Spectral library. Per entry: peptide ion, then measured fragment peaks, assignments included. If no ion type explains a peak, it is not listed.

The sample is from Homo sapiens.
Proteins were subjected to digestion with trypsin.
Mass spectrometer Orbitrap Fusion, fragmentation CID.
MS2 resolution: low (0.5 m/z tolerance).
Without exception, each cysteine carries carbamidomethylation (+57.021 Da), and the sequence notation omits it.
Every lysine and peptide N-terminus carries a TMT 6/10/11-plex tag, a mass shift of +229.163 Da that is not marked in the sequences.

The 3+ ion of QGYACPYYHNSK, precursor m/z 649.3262
357.89 49 y4²⁺ or b1
376.30 28 y1
463.37 56 y2
464.38 16 y2 13C
569.51 52 y7²⁺
577.26 100 y3
632.40 17 b4-NH3
640.77 91 y8-NH3²⁺ or y8-H2O²⁺
685.12 23 y9²⁺ or b9²⁺
714.36 73 y4
715.42 23 y4 13C
742.09 15 b10²⁺
794.85 19 y11²⁺
809.22 62 b5
810.25 30 b5 13C
877.36 20 y5
1069.22 30 b7
1070.29 19 b7 13C
1232.24 25 b8
1233.22 23 b8 13C
Match probability: 99%

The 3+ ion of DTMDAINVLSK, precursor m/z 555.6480
376.26 40 y1
377.23 11 y1 13C
438.99 15 b6²⁺
463.13 65 y2
464.32 11 y2 13C
496.07 21 b7²⁺
545.51 100 b8²⁺
549.91 10 precursor-H2O³⁺
576.30 33 y3
602.10 80 b9²⁺
610.43 20 y9²⁺
645.79 72 b10²⁺
876.20 6 b6
Match probability: 99%